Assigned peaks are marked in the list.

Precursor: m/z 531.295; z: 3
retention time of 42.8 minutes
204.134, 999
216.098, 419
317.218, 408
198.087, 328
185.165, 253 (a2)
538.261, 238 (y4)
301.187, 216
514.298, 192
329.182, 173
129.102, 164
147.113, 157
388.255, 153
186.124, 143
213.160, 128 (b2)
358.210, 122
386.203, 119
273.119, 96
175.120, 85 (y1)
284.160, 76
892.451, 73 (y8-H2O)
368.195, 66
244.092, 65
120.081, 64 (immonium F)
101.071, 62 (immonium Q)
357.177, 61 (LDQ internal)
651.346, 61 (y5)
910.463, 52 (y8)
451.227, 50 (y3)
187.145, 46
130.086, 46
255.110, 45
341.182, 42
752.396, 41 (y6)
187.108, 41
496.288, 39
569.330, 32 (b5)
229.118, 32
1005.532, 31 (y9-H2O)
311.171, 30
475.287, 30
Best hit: VLLDQLGTTISFER
Chance of being right: 0.99
PTMs: none
Calculated mass: 1590.8617 Da
Explained intensity: 22%
Bonds covered: 8 of 13
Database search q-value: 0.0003
Species: Homo sapiens
Order taken from the database: V1-L2, L3-Q5, G7-T8, F12-E13

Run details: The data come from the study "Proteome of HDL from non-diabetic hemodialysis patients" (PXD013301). Species: Homo sapiens. The study characterises the protein composition of HDL particles isolated from plasma of non-diabetic hemodialysis patients and compares it with HDL from healthy potential kidney donors. Label-free quantification identifies HDL proteins that are more or less abundant in hemodialysis patients. Experimental condition: material: HDL from plasma; clinical group: hemodialysis, non-diabetic. Digestion: trypsin. Tandem mass spectra were obtained on Q Exactive.